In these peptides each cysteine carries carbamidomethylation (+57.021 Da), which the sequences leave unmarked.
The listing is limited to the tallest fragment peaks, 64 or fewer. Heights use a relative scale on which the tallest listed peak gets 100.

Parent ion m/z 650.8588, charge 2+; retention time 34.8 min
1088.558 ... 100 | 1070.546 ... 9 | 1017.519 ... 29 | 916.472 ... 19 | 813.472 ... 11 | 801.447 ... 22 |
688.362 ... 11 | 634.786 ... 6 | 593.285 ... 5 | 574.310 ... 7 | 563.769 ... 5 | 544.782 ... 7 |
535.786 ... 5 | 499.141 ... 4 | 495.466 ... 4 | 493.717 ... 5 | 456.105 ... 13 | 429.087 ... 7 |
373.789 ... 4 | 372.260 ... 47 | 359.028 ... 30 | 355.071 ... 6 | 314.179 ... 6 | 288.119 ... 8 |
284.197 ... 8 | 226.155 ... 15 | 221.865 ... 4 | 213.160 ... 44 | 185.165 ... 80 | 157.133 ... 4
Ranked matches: {"VIATDLNSDPKK": "99%"}
PTMs: none; Elemental formula: C56H97N15O20; Precursor error: -0.3 ppm; Explained intensity: 76%; Cleavages seen: 6 of 11; From protein: Thioredoxin reductase (trxB, O66790); Organism: Aquifex aeolicus; Observed mass: 1299.703 Da; Order not shown by the fragments: V1-I2, N7-D9, P10-K12
Peaks accounted for: 1088.558 = y10; 185.165 = a2; 372.260 = y3; 213.160 = b2; 1017.519 = y9; 801.447 = y7; 916.472 = y8; 226.155 = internal PK; 688.362 = y6; 1070.546 = y10-H2O; 284.197 = b3; 288.119 = internal ATD; 544.782 = y10^2

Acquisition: Sample organism: Aquifex aeolicus. Cells lysed, total soluble and membrane proteins solubilised in 5% SDS, trypsin digested on S-Trap micro columns; nano-LC C18 (EASY-spray) on Q Exactive Plus, top-10 data-dependent acquisition, Proteome Discoverer/Sequest search. Recorded for this sample: strain: VF5; material: cells; medium: SME mineral medium with H2/CO2 and thiosulfate; time: late exponential phase; extract: soluble fraction. Protease used: trypsin. Tandem mass spectra were obtained by HCD.